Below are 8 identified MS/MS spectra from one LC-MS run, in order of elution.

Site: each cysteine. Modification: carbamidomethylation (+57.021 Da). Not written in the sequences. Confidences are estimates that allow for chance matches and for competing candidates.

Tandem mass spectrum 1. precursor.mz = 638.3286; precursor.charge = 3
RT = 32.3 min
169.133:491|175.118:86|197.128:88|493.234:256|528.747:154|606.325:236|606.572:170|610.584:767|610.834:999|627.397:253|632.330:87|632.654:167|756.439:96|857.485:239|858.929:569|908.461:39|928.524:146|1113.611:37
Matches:
  PVGNHSAHGQATEGGPLKR - 90%
Matched peaks: a2 = 169.133; y1 = 175.118; b2 = 197.128; b10++ = 493.234; b11++ = 528.747; y6 = 627.397; precursor-H2O+++ = 632.330; precursor-NH3+++ = 632.654; y7 = 756.439; y8 = 857.485; y17++ = 858.929; y18++ = 908.461; y9 = 928.524; y11 = 1113.611

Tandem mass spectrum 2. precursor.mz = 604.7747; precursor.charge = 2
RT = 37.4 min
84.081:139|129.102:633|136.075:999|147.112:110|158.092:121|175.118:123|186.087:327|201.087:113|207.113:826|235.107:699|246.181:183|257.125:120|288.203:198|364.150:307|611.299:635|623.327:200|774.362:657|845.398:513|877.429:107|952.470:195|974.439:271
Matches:
  YAEAYGANGHR - 99%
Matched peaks: imm Y = 136.075; y1-NH3 = 158.092; y1 = 175.118; AN internal = 186.087; AE internal = 201.087; a2 = 207.113; b2 = 235.107; b3 = 364.150; y6 = 611.299; y7 = 774.362; y8 = 845.398; y9 = 974.439

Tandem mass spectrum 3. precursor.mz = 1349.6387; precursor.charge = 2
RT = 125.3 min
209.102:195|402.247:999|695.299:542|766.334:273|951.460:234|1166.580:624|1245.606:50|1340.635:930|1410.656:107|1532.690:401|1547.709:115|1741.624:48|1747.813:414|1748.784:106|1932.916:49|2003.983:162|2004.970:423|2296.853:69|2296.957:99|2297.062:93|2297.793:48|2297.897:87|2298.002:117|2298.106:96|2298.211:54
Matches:
  AHLEEDAGKSLHEDFSGSTGIDLNR - 90%
Matched peaks: b2 = 209.102; y3 = 402.247; b6 = 695.299; b7 = 766.334; b9 = 951.460; y11 = 1166.580; y23++ = 1245.606; precursor-H2O++ = 1340.635; y13 = 1410.656; b14 = 1532.690; y14 = 1547.709; y16 = 1747.813; b16-H2O = 1748.784; y18 = 1932.916; y19 = 2003.983; b22 = 2297.062

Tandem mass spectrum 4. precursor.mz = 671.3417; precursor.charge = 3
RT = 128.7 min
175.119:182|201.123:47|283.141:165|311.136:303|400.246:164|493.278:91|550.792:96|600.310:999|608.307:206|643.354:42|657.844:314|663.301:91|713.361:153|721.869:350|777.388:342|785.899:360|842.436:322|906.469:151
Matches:
  EAGALQQVDDADGLAGAVRR - 99%
Matched peaks: y1 = 175.119; b4-H2O = 311.136; y8++ = 400.246; y10++ = 493.278; y11++ = 550.792; y12++ = 608.307; y13++ = 657.844; y14-NH3++ = 713.361; y14++ = 721.869; y15-NH3++ = 777.388; y15++ = 785.899; y16++ = 842.436; y18++ = 906.469

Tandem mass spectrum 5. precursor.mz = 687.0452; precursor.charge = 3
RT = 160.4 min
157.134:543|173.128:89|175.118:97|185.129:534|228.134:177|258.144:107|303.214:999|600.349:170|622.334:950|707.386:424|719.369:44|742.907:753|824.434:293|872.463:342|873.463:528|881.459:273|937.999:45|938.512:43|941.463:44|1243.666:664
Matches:
  ALLNYAGLPADLKDSVDKR - 99%
Matched peaks: a2 = 157.134; y1 = 175.118; b2 = 185.129; LN internal = 228.134; y2 = 303.214; y11++ = 622.334; y13++ = 707.386; y6 = 719.369; y14++ = 742.907; y15++ = 824.434; y16-H2O++ = 872.463; y16++ = 881.459; y17++ = 937.999; y11 = 1243.666

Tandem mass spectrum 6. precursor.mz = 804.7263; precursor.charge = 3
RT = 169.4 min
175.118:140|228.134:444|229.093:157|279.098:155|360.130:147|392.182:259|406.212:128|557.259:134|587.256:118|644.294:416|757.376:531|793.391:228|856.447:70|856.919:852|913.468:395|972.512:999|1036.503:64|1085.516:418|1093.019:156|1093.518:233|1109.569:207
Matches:
  VQNNMIGACLMAHPALVADCVK - 90%
Matched peaks: b2 = 228.134; NN internal = 229.093; NNM internal = 360.130; y3 = 406.212; b5 = 587.256; b7 = 757.376; y16++ = 856.919; y17++ = 913.468; y9 = 972.512; y20++ = 1093.019; y20++ isotope = 1093.518; y10 = 1109.569

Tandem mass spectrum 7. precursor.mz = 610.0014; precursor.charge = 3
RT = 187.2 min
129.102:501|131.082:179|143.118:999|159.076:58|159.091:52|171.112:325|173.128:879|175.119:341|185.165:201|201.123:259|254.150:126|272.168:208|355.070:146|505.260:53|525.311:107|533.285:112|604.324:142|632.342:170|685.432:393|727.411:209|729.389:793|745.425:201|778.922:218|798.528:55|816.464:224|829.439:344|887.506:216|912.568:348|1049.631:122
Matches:
  GLTVCTFHNLGLNIIR - 99%
Matched peaks: a2 = 143.118; b2 = 171.112; TV-CO internal = 173.128; y1 = 175.119; TV internal = 201.123; b3-H2O = 254.150; y9++ = 525.311; precursor-NH3+++ = 604.324; y6 = 685.432; y12++ = 729.389; y13++ = 778.922; y7 = 798.528; y14++ = 829.439; y8 = 912.568; y9 = 1049.631

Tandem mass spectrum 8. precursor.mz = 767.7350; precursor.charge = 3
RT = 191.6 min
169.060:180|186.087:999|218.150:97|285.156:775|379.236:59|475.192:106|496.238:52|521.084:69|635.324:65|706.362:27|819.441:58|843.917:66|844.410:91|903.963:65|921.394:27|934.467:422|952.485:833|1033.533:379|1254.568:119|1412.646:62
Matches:
  GQVLPPIALGTPHVFYDYDAK - 90%
Matched peaks: b2-NH3 = 169.060; b2 = 186.087; y2 = 218.150; b3 = 285.156; PPIA internal = 379.236; y4 = 496.238; y16++ = 903.963; y7 = 921.394; y17++ = 952.485; b19-H2O++ = 1033.533; y10 = 1254.568; y12 = 1412.646

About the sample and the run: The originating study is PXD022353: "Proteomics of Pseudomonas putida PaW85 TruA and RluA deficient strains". The sample analysed here came from Pseudomonas putida KT2440. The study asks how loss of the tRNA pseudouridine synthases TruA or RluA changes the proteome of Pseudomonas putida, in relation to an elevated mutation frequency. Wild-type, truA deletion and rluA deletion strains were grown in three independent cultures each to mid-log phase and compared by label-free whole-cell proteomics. Sample details: strain: PaW85 (KT2440 isogenic); material: whole cells; genotype: truA deletion; medium: M9 glucose + casamino acids; time: mid-log phase. Peptides were produced with trypsin as the protease. Measurements were performed with LTQ Orbitrap XL as the instrument.